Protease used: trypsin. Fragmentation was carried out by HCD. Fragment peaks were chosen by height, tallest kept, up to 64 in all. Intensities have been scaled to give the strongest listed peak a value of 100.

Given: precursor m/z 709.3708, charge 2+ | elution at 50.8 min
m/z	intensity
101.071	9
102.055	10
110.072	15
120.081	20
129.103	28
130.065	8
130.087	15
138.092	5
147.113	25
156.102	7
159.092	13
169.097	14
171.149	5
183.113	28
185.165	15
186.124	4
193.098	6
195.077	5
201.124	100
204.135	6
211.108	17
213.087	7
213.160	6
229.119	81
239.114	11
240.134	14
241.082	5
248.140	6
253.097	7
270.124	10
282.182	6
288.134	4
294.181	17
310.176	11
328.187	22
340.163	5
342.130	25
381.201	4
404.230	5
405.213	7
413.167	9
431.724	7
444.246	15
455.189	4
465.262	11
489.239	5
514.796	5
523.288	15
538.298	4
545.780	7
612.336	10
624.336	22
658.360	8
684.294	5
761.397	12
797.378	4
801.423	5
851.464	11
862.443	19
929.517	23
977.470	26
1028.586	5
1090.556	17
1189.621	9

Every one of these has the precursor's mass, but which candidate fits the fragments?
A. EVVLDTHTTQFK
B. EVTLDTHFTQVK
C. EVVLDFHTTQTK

A; EVVLDTHTTQFK. For the b and y ions, the match counts are 15 for A, 3 for B and 10 for C.

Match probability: 0.99
Annotated peaks: a2 201.12, b2 229.12, y1-H2O 129.10, y8 977.47, y1 147.11, b3 328.19, y5 624.34, immonium F 120.08, y7 862.44, b2-H2O 211.11, y2 294.18, y9 1090.56, immonium H 110.07, y4 523.29, y1-NH3 130.09, VL-CO internal 185.17, y6 761.40, b3-H2O 310.18, TH internal 239.11, a1 102.06, y10 1189.62, immonium Q 101.07, y7²⁺ 431.72, y9²⁺ 545.78, y3-NH3 405.21, VL internal 213.16, y3-H2O 404.23, y8²⁺ 489.24, THT internal 340.16, DTHT internal 455.19, y6²⁺ 381.20